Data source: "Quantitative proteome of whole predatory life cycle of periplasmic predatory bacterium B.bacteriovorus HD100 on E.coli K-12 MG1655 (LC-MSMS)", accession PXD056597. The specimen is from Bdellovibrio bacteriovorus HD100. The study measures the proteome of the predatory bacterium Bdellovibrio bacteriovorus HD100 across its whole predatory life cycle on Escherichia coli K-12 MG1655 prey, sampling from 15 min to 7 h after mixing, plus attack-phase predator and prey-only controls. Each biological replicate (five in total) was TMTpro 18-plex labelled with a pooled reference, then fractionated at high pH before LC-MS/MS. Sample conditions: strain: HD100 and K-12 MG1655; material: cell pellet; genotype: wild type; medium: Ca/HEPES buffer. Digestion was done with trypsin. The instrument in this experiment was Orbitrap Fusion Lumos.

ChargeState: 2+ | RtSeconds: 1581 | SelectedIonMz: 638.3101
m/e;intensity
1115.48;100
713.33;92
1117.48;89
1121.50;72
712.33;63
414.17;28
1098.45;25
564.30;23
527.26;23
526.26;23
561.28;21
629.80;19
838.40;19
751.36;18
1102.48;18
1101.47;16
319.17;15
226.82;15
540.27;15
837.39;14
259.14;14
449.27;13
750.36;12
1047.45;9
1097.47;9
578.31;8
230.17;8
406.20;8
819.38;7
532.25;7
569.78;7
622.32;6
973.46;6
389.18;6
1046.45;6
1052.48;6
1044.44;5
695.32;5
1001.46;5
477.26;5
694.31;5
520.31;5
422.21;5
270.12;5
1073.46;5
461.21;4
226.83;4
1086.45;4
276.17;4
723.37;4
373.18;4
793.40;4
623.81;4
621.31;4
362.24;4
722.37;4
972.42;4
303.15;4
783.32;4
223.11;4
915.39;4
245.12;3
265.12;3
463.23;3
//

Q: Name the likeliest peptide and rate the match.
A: [+304.2071]-GSDGESYTR
Chance of being right: 99%

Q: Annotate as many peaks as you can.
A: y6 712.33, b3 564.30, y4 526.26, precursor-NH3++ 629.80, b6 837.39, y2-NH3 259.14, b2 449.27, b5 750.36, b6-H2O 819.38, y6-H2O 694.31, y3-NH3 422.21, y2 276.17, b4 621.31, b1 362.24, a5 722.37

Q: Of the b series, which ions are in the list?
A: b1, b2, b3, b4, b5 and b6.

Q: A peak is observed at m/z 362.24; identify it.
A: For m/z 362.24, the assignment is b1: the first residue (G), charge 1+.

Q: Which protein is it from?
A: Flagellar hook protein FlgE (flgE, Q6MHY9), residues 99 to 107.